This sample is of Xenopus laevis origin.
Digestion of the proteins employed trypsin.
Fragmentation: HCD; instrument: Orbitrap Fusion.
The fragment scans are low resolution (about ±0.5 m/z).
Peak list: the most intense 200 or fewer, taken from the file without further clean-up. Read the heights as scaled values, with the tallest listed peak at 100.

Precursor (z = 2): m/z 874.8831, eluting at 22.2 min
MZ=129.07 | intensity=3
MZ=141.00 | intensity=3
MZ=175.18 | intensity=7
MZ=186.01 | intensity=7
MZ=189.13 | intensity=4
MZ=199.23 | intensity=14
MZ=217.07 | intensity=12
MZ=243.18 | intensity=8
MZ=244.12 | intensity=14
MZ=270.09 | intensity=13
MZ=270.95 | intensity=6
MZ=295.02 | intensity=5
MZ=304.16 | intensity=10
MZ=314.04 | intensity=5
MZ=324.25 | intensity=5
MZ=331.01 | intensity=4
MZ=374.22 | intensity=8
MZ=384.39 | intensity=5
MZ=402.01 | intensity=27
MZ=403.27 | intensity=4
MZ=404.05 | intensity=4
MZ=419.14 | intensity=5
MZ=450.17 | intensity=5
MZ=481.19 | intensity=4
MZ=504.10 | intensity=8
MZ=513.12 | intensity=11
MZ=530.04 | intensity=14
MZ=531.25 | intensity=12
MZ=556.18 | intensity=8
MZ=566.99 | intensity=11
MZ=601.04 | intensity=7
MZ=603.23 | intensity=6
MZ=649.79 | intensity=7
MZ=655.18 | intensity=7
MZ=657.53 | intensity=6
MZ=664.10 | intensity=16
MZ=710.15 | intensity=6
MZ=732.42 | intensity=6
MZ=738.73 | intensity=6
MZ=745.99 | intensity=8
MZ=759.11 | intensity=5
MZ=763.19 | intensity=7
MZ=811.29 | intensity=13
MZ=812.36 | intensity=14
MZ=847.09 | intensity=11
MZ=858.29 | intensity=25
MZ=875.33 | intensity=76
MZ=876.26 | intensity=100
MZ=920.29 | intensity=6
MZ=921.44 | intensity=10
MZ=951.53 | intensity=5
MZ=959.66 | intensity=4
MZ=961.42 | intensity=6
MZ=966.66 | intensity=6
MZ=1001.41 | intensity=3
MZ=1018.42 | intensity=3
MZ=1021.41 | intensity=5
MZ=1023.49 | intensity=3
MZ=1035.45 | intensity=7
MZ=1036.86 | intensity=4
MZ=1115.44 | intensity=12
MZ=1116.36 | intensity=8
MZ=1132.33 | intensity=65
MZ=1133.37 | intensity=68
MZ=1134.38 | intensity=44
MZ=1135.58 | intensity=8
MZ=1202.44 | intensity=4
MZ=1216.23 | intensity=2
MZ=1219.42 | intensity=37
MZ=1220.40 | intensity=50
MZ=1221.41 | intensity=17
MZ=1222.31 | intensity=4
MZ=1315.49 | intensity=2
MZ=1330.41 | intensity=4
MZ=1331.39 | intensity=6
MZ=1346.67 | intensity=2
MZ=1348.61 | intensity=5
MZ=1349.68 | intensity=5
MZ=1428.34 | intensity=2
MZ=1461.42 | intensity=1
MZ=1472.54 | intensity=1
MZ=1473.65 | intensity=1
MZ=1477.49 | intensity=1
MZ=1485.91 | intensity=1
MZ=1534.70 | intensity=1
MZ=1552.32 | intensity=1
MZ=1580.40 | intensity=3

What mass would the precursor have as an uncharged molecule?
By the relation M = (m/z − 1.00728) × 2, M is 1747.752 Da.

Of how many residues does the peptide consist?
Residue count: 16.

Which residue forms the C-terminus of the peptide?
R = arginine.

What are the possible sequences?
1. DTANQSPDSTEVAEER 99%

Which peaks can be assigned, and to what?
175.18 is y1+; 189.13 is a2+; 217.07 is b2+; 270.09 is b3-H2O+; 304.16 is y2+; 402.01 is b4+; 504.10 is y4+; 513.12 is b5-NH3+; 530.04 is b5+; 566.99 is y10++; 603.23 is y5+; 732.42 is y6+; 811.29 is b8-H2O+; 920.29 is y8+; 1018.42 is y9-NH3+; 1035.45 is y9+; 1115.44 is y10-NH3+; 1116.36 is y10-NH3+ isotope; 1132.33 is y10+; 1202.44 is y11-NH3+; 1219.42 is y11+; 1330.41 is y12-NH3+; 1428.34 is b14-NH3+

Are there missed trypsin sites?
None.

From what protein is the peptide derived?
Uncharacterized protein LOC734974 isoform X1 (nasp.L, A0A8J0V3J4), residues 251 to 266; number of other genes with the same peptide: 1.

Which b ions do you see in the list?
b2, b4 and b5.

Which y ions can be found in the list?
y1, y2, y4, y5, y6, y8, y9, y10 and y11.